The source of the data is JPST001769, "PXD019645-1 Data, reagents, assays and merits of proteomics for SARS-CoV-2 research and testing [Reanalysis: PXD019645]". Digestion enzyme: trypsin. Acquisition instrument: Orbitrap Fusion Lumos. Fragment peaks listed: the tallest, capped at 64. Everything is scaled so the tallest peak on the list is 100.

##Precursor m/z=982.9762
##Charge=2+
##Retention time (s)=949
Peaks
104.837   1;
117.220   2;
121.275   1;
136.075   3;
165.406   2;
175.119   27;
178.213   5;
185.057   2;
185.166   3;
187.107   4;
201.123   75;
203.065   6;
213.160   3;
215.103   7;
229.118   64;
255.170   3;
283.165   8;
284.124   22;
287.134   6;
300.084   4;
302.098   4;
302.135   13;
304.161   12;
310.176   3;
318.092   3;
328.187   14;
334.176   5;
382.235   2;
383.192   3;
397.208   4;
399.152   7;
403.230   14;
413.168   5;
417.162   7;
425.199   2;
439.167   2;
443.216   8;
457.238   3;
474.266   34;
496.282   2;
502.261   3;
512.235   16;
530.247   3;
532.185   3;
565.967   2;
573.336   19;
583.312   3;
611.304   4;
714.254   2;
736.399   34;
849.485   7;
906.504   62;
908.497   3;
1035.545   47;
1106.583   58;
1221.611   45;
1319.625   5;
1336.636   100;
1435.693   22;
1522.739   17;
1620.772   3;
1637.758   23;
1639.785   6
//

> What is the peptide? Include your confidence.
DLVDSVDDAEGLYVAVER
Confidence in the match: 99%

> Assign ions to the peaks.
136.075 Y immonium | 175.119 y1 | 185.057 internal DS-H2O | 185.166 internal LV-CO | 187.107 internal SV | 201.123 a2 | 203.065 internal DS | 213.160 internal LV | 215.103 internal VD | 229.118 b2 | 284.124 internal VDS-H2O | 287.134 y2-NH3 | 302.098 internal DDA | 302.135 internal VDS | 304.161 y2 | 310.176 b3-H2O | 328.187 b3 | 334.176 internal GLY | 403.230 y3 | 417.162 internal DSVD | 425.199 b4-H2O | 443.216 b4 | 457.238 y4-NH3 | 474.266 y4 | 512.235 b5-H2O | 530.247 b5 | 573.336 y5 | 611.304 y11++ | 736.399 y6 | 849.485 y7 | 906.504 y8 | 1035.545 y9 | 1106.583 y10 | 1221.611 y11 | 1336.636 y12 | 1435.693 y13 | 1522.739 y14 | 1637.758 y15

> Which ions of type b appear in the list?
b2, b3, b4 and b5.

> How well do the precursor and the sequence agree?
The calculated m/z comes out at 982.9760, for an error of +0.2 ppm.

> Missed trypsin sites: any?
There are none.